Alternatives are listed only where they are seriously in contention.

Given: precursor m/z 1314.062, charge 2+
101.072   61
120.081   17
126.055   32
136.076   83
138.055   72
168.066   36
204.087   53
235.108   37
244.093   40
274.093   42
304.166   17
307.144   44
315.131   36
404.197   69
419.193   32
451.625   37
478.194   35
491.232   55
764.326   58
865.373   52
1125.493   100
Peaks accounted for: {"y2": 307.144, "y3": 404.197, "y4": 491.232, "y7": 764.326, "y8": 865.373, "y10": 1125.493, "b2": 235.108, "b4": 478.194, "int(QD)": 244.093, "int(FGV)": 304.166, "int(AQD)": 315.131, "int(DFGV)": 419.193, "immonium Q": 101.072, "immonium F": 120.081, "immonium Y": 136.076}
Candidates: {"YAQDFGVVEEGC[Carbamidomethyl]FPYTGTDSPC[Carbamidomethyl]K": "90%"}
Chemical formula: C115H163N27O40S2
Share of listed intensity explained: 73%
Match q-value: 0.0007
Order not shown by the fragments: Y1-A2, Q3-D4, F5-F13, P14-Y15, G17-D19, C22-K23

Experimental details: Sample from Equus caballus. Sample conditions: material: synovial fluid; extract: ProteoMiner depleted. The proteins underwent trypsin digestion. Measured on Q Exactive.